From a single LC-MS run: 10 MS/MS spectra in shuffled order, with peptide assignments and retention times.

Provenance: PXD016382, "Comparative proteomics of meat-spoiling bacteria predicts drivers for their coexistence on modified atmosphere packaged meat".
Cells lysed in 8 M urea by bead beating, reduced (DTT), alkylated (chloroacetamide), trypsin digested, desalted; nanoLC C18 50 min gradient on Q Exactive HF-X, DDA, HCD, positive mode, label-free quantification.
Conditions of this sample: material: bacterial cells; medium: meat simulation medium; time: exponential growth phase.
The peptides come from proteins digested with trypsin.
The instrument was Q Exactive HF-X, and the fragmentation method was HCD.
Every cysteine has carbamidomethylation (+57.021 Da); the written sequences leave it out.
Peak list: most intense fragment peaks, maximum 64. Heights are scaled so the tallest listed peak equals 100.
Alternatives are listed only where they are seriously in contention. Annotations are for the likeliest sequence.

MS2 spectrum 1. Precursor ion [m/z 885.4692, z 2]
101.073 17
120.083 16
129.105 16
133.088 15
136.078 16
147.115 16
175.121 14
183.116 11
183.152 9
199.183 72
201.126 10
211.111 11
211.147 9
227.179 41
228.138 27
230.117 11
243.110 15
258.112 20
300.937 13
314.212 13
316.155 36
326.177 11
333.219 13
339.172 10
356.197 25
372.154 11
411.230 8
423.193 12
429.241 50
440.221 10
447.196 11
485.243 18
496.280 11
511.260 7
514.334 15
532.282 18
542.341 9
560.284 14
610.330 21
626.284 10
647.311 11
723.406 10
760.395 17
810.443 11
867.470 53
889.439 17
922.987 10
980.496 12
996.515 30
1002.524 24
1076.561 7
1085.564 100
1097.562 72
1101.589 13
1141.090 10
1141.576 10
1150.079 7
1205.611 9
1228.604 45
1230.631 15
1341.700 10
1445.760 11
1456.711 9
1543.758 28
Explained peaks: 199.183 a2; 1097.562 y10; 867.470 y8; 429.241 b4; 1228.604 y11; 227.179 b2; 316.155 int(ISD); 996.515 y9; 1543.758 y14; 228.138 int(IN); 610.330 y5; 147.115 y1; 129.105 y1-H2O; 136.078 imm(Y); 333.219 y3; 314.212 b3; 183.116 int(IS-H2O); 447.196 int(SDLM); 810.443 y7; 496.280 y4; 723.406 y6; 1341.700 y12; 201.126 int(IS); 1456.711 y13; 411.230 b4-H2O
Peptide: LISDLMTEGSINYSVK
How sure: very high
RT (min): 53.6

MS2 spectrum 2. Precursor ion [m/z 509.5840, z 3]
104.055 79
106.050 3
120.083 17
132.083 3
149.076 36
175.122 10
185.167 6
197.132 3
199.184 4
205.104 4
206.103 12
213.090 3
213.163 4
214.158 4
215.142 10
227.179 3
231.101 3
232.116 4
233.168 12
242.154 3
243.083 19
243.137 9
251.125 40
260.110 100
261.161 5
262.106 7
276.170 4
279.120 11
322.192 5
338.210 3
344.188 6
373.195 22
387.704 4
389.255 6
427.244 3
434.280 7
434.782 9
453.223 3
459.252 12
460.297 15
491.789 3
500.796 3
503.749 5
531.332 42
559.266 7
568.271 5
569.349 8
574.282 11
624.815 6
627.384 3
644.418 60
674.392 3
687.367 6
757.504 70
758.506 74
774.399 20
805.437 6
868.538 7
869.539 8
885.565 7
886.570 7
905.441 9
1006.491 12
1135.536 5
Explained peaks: 104.055 imm(M); 251.125 a2; 774.399 y6; 120.083 imm(F); 1006.491 y8; 459.252 y3; 574.282 y4; 279.120 b2; 175.122 y1; 905.441 y7; 559.266 y9-H2O²⁺; 344.188 y5²⁺; 624.815 y10²⁺; 687.367 y5; 1135.536 y9; 503.749 y8²⁺; 568.271 y9²⁺; 322.192 y2; 387.704 y6²⁺; 453.223 y7²⁺
Peptide: MFLETMSIDHFR
How sure: very high
Further peaks fit a co-eluting peptide: MQILAALTR (2+), giving 260.110 b2; 276.170 y2; 373.195 b3; 389.255 y3; 460.297 y4; 531.332 y5; 644.418 y6; 757.504 y7; 885.565 y8
RT (min): 53.8

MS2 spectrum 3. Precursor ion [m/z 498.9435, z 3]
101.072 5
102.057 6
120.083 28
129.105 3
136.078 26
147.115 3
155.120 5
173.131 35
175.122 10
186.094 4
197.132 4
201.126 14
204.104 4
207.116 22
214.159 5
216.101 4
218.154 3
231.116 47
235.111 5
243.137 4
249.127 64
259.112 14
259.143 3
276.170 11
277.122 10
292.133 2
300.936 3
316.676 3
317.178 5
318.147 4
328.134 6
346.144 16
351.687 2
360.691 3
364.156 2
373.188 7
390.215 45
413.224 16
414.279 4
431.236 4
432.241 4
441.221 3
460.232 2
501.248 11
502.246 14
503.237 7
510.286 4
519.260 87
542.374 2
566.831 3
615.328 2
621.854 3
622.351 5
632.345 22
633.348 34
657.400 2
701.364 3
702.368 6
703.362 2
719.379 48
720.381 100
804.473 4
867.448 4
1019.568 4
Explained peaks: 120.083 imm(F); 136.078 imm(Y); 207.116 a2; 346.144 b3-NH3; 201.126 y2-NH3; 235.111 b2; 622.351 y11-NH3²⁺; 101.072 imm(Q); 510.286 y9²⁺; 804.473 y7; 414.279 y4; 1019.568 y9; 147.115 y1; 621.854 y11-H2O²⁺; 129.105 y1-H2O; 218.154 y2; 566.831 y10²⁺; 542.374 y5; 657.400 y6
Peptide: AYQISQFDKPVAK
How sure: very high
Further peaks fit a co-eluting peptide: EFSLENTR (2+), giving 175.122 y1; 276.170 y2; 277.122 b2; 364.156 b3; 390.215 y3; 519.260 y4; 632.345 y5; 719.379 y6
RT (min): 38.9

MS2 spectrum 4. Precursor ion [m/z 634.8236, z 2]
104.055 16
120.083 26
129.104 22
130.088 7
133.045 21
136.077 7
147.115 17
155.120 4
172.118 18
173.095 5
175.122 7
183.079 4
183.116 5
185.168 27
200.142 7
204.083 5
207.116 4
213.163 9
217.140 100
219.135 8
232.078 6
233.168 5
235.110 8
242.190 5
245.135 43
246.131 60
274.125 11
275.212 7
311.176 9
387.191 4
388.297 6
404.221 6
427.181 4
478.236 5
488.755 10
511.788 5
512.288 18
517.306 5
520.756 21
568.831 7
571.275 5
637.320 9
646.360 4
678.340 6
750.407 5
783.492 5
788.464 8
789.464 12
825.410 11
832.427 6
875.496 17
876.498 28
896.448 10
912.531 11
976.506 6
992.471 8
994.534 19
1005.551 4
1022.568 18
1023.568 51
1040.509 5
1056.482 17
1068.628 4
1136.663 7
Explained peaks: 185.168 a2; 120.083 imm(F); 129.104 y1-H2O; 133.045 imm(C(cam)); 1056.482 y9; 147.115 y1; 825.410 y7; 896.448 y8; 213.163 b2; 130.088 y1-NH3; 678.340 y6
Peptide: VICAFTSDIDK
How sure: very high
Further peaks fit a co-eluting peptide: HGMTPIICCGETLEQR (3+), giving 175.122 y1; 427.181 b4; 637.320 b6; 646.360 y5; 750.407 b7; 832.427 y7
RT (min): 44.2

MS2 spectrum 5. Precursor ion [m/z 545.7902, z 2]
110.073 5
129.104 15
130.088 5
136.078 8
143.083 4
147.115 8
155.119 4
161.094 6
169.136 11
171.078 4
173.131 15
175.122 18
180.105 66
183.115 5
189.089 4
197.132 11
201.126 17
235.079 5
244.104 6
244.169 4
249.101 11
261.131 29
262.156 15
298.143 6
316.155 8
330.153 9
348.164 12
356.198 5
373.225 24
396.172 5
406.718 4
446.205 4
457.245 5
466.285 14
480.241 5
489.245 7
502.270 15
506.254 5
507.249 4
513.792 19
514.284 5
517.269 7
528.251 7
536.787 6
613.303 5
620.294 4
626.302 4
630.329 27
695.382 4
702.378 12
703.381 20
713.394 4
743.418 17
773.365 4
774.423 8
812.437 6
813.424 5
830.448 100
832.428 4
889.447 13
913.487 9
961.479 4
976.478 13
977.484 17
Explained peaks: 830.448 y7; 261.131 b2; 630.329 y5; 373.225 y3; 513.792 prec-CH4SO²⁺; 175.122 y1; 977.484 y8; 743.418 y6; 201.126 int(SL); 173.131 int(SL-CO); 502.270 y4; 348.164 b3; 197.132 b2-CH4SO; 913.487 y8-CH4SO; 330.153 b3-H2O; 489.245 y8²⁺; 812.437 y7-H2O; 536.787 prec-H2O²⁺; 356.198 y3-NH3; 613.303 y5-NH3; 183.115 int(SL-H2O); 480.241 y8-H2O²⁺; 235.079 int(M[+15.9949]S); 457.245 y8-CH4SO²⁺; 813.424 y7-NH3
Peptide: IM[+15.9949]SLQEPTR
How sure: very high
RT (min): 31.7

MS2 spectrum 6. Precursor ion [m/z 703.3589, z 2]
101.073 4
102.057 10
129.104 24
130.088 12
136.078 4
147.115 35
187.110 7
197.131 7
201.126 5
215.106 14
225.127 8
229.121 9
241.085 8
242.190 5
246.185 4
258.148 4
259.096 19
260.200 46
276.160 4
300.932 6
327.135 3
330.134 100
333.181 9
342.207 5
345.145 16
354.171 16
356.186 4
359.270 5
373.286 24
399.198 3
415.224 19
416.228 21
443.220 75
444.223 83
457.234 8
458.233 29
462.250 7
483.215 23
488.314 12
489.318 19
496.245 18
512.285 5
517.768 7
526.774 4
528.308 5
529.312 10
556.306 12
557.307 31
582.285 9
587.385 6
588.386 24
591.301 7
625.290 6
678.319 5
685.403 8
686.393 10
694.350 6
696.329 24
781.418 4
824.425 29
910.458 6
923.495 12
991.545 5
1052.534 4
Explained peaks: 147.115 y1; 824.425 y7; 129.104 y1-H2O; 696.329 y6; 483.215 b4; 496.245 y4; 354.171 b3; 130.088 y1-NH3; 923.495 y8; 102.057 imm(E); 333.181 y3; 582.285 b5; 225.127 b2; 517.768 y9-H2O²⁺; 197.131 a2; 591.301 y10²⁺; 462.250 y8²⁺; 694.350 prec-H2O²⁺; 625.290 y5; 910.458 b8; 678.319 y6-H2O; 1052.534 y9; 258.148 y2-H2O; 101.073 imm(Q); 526.774 y9²⁺; 781.418 b7; 276.160 y2; 136.078 imm(Y)
Peptide: [-17.0265]-QLEEVKAEYGEK
How sure: very high
RT (min): 42.4

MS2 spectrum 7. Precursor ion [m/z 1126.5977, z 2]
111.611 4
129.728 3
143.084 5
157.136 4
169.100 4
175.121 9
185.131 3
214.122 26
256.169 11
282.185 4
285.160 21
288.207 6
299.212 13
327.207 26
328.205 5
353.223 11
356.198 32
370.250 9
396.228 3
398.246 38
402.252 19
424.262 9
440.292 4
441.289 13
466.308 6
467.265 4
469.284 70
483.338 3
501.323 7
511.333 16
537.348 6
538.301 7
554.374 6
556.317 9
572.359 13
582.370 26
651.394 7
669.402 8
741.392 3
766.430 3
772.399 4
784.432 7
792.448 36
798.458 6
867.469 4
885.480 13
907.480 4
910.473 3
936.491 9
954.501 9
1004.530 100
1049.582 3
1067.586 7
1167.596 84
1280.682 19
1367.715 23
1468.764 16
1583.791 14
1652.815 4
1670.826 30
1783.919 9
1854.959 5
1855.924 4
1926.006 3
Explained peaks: 1004.530 y9; 1167.596 y10; 469.284 b6; 398.246 b5; 792.448 y7; 1670.826 y15; 582.370 b7; 327.207 b4; 214.122 b3; 1367.715 y12; 285.160 int(AVN); 1280.682 y11; 402.252 y3; 1468.764 y13; 1583.791 y14; 572.359 y5; 299.212 a4; 441.289 a6; 885.480 b10; 256.169 int(AAI); 370.250 a5; 1783.919 y16; 954.501 b11-H2O; 175.121 y1; 669.402 b8; 784.432 b9; 501.323 y4; 651.394 b8-H2O; 1067.586 b12-H2O; 554.374 a7; 288.207 y2; 143.084 b2; 1854.959 y17; 907.480 y8; 867.469 b10-H2O; 157.136 int(AI-CO); 1652.815 y15-H2O; 185.131 int(AI)
Peptide: AAAIAALSDTSIYPDGYAVNLR
How sure: very high
RT (min): 56.8

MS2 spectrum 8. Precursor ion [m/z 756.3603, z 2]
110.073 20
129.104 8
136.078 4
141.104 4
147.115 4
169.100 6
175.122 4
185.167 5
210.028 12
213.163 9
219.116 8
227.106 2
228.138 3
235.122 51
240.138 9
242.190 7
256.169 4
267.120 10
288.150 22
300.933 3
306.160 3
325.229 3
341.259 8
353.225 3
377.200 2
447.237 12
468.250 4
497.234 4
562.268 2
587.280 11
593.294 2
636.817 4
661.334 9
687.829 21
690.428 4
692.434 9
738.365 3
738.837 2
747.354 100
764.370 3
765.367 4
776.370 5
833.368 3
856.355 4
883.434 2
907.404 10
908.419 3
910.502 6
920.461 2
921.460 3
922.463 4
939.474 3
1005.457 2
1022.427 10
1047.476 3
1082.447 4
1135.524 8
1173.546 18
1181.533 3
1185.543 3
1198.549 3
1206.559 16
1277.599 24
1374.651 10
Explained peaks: 747.354 prec-H2O²⁺; 235.122 b2; 1277.599 y12; 288.150 b3-H2O; 687.829 y13²⁺; 110.073 imm(H); 1206.559 y11; 447.237 y4; 1374.651 y13; 907.404 y8; 1022.427 y9; 661.334 y6; 240.138 int(PAA); 1135.524 y10; 169.100 int(PA); 776.370 y7; 256.169 int(AAL); 468.250 int(PAALD); 141.104 int(PA-CO); 175.122 y1; 1047.476 b10-H2O; 306.160 b3; 353.225 int(PAAL); 833.368 b8-H2O; 377.200 b4; 562.268 y5
Peptide: HPAALDMDVDNTGR
How sure: very high
RT (min): 36.5

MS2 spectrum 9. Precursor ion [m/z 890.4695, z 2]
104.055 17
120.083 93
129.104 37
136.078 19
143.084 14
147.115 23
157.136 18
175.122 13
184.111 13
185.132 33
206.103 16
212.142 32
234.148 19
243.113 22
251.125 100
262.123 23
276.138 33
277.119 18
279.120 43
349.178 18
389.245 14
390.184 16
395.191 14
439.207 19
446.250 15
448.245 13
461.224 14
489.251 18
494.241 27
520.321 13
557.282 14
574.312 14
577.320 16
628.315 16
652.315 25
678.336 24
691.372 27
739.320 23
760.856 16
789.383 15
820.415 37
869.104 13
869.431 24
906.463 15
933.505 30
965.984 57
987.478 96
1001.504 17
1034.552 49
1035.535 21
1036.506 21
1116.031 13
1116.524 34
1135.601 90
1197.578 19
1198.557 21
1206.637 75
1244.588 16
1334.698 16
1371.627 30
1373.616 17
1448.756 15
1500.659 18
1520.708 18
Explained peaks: 120.083 imm(F); 1135.601 y10; 1206.637 y11; 1034.552 y9; 820.415 y7; 129.104 y1-H2O; 185.132 b2; 933.505 y8; 691.372 y6; 147.115 y1; 157.136 a2; 628.315 b6-NH3; 1334.698 y12; 390.184 int(FNQ); 446.250 b4; 557.282 b5-NH3; 461.224 int(AFNQ); 389.245 y3; 574.312 b5
Peptide: LAFNQATTLENSTLEK
How sure: very high
RT (min): 48.4

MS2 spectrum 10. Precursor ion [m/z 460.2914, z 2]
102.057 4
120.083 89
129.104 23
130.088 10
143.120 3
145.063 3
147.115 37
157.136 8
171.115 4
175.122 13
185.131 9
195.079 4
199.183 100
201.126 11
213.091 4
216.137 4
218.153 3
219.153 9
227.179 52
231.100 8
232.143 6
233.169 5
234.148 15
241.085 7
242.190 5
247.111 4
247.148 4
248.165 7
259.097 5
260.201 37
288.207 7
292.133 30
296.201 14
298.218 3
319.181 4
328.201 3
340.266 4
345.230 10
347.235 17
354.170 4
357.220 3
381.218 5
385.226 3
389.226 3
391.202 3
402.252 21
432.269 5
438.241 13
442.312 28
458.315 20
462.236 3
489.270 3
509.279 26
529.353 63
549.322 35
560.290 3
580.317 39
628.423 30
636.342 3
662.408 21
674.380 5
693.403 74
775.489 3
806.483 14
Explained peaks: 199.183 a2; 120.083 imm(F); 693.403 y7; 227.179 b2; 580.317 y6; 147.115 y1; 292.133 int(GFS); 509.279 y5; 129.104 y1-H2O; 234.148 y2; 806.483 y8; 438.241 y4; 130.088 y1-NH3; 185.131 int(LA); 157.136 int(LA-CO); 381.218 y3; 340.266 b3; 216.137 y2-H2O; 298.218 int(LLA)
Peptide: LLLAAGFSK
How sure: very high
RT (min): 49.3